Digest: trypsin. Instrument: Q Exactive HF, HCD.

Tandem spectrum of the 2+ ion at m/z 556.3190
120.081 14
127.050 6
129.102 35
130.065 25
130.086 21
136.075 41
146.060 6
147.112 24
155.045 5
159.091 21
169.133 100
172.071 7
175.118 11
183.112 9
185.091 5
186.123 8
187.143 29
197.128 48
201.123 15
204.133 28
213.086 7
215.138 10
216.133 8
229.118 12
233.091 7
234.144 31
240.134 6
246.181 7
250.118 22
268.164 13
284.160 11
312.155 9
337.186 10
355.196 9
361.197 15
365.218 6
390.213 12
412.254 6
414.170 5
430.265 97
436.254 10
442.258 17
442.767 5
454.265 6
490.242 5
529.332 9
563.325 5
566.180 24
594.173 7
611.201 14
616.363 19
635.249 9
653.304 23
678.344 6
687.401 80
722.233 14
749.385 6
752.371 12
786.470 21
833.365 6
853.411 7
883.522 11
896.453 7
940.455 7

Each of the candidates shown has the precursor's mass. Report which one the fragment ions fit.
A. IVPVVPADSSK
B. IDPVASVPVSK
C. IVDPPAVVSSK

It's B: IDPVASVPVSK. Per candidate, the matched b and y ions number 2 for A, 9 for B and 3 for C.

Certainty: 0.99
Ions assigned:
y1-H2O	129.102
y1-NH3	130.086
y1	147.112
a2	201.123
y2-H2O	216.133
b2	229.118
y2	234.144
PVA internal	268.164
SVP internal	284.160
DPV internal	312.155
PVAS internal	355.196
y4-H2O	412.254
y4	430.265
PVASV internal	454.265
y5	529.332
y6	616.363
y7	687.401
y8	786.470
y9	883.522